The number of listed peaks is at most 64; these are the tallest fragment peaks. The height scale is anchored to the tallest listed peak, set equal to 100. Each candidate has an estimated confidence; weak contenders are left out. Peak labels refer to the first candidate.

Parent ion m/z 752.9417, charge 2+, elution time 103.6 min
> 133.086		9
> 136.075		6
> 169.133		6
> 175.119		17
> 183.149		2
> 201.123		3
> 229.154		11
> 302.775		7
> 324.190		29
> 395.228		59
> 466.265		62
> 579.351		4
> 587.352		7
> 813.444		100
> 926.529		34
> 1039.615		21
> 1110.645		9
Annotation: 175.12 y1, 587.35 y5, 813.44 y7, 926.53 y8, 1039.62 y9, 1110.65 y10, 324.19 b3, 395.23 b4, 466.27 b5, 579.35 b6
Ranking: {"(pyro)-QLVAALLPEAELVR": "50%", "(pyro)-QIVAALLPEAELVR": "50%"}
Measured neutral mass: 1503.869 Da

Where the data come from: Recorded for this sample: organism: Homo sapiens (ancient); material: dental calculus; extract: demineralized, SP3 protein extraction. The digestion used trypsin. Instrument | Q Exactive.